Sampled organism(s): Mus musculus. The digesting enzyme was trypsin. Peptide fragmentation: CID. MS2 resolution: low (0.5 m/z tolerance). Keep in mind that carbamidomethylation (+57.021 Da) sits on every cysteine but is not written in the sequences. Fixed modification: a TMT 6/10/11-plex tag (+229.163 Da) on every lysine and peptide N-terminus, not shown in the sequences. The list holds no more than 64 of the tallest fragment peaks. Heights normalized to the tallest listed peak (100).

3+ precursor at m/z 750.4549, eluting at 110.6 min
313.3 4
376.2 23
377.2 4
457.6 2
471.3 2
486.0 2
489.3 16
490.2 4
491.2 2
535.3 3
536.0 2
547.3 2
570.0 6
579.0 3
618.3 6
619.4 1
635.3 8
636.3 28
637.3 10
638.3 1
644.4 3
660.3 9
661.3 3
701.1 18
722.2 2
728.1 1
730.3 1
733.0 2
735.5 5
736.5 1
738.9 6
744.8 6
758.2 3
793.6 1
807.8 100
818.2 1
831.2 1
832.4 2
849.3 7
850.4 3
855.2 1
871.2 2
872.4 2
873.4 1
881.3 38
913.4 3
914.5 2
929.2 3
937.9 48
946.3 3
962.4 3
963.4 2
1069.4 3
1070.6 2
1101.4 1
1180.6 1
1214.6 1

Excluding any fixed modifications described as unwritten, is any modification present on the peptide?
No modifications to list.

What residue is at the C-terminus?
It is lysine (K).

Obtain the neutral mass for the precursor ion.
2248.343 Da, which is the difference m/z − 1.00728 multiplied by 3.

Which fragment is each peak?
b14²⁺ at 807.8, b16²⁺ at 937.9, b15²⁺ at 881.3, y3 at 636.3, y1 at 376.2, b12²⁺ at 701.1, y2 at 489.3, y3 iso1 at 637.3, b4 at 660.3, b11-H2O²⁺ at 635.3, y5 at 849.3, y3-H2O at 618.3, y4 at 735.5, y2 iso1 at 490.2, b1 at 377.2, b4 iso1 at 661.3, b9²⁺ at 535.3, b10²⁺ at 579.0, b11²⁺ at 644.4, y5 iso1 at 850.4, b7 at 913.4, y6 at 962.4, y2-H2O at 471.3, y4 iso1 at 736.5, y3-H2O iso1 at 619.4

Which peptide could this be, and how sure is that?
1) FVALPGVGVSMLNVFLK (99%)